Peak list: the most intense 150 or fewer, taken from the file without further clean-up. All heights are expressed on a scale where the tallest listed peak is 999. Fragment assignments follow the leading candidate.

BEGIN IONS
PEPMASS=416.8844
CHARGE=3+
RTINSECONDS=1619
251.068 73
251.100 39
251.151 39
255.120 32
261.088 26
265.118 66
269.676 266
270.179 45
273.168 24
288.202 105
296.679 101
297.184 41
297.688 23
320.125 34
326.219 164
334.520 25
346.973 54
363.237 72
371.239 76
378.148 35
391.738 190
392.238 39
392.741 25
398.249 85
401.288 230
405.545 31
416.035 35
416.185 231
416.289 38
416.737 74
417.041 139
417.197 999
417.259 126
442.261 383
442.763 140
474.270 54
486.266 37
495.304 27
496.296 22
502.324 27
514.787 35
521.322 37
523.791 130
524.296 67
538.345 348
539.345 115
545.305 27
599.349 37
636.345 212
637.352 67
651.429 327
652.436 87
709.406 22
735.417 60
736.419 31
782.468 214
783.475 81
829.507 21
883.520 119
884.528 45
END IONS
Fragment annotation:
251.10,internal-SY
251.15,internal-LH
265.12,internal-YT
269.68,y4^2
270.18,y4^2 isotope
288.20,y2
326.22,y5^2
391.74,y6^2
392.24,y6^2 isotope
392.74,y6^2 2nd isotope
401.29,y3
442.26,y7^2
442.76,y7^2 isotope
514.79,y8-H2O^2
521.32,y4-NH3
523.79,y8^2
524.30,y8^2 isotope
538.35,y4
539.35,y4 isotope
651.43,y5
652.44,y5 isotope
782.47,y6
783.48,y6 isotope
883.52,y7
884.53,y7 isotope
First choice: DSYTMLHLLR, 99%
PTMs: none; Theoretical neutral mass: 1247.6332 Da; Matched intensity: 52%; Bonds covered: 7 of 9; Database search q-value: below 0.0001; Order not shown by the fragments: D1-S2, L9-R10

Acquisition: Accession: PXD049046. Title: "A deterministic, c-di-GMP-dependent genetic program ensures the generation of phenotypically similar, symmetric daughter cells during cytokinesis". Taxonomy: Myxococcus xanthus. Conditions of this sample: material: cells; treatment: biotin 100 µM and cephalexin 35 µg/ml; time: 4 h; medium: 1% CTT liquid medium; extract: streptavidin enrichment of biotinylated proteins, on-bead tryptic digest. The protein sample was treated with trypsin for digestion. Instrument and fragmentation method: Orbitrap Exploris 480, HCD.